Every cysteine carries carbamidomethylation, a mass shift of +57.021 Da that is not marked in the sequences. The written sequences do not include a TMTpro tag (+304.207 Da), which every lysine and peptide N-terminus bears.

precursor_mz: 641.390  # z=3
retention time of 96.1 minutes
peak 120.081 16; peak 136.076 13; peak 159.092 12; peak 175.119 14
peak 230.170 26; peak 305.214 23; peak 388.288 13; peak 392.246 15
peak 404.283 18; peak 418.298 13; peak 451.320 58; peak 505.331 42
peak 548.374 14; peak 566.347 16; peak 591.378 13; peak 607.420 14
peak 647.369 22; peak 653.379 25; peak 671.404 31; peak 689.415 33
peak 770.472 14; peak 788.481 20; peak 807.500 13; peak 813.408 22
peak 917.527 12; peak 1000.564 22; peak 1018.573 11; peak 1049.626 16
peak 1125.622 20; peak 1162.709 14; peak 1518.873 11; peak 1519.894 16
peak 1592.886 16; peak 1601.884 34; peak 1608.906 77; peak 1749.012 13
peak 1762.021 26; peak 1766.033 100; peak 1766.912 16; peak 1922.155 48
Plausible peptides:
1. VENLLLEAEKR [firm, 99%]
Modifications: only the fixed ones
Formula: C73[13C]14H150N18[15N]4O25
Calculated mass: 1921.1494 Da
Bond coverage: 7 of 10
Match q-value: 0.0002
From protein: Rho-associated protein kinase 2 (Rock2, P70336)
Protein positions: 750-760
Measured neutral mass: 1921.148 Da
Peak assignments:
  175.12 y1+
  305.21 intact tag
  404.28 b1+
  505.33 a2+
  607.42 y2+
  647.37 b3+
  807.50 y4+
  1049.63 y6+
  1162.71 y7+
  1518.87 y10+
  1922.16 p+

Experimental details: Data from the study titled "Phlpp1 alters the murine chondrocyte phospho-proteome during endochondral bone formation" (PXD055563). The sample material stems from Mus musculus. The sample: material: chondrocytes; extract: total protein (unenriched); fraction: 07. Protease: trypsin. The peptides were measured on Orbitrap Fusion Lumos.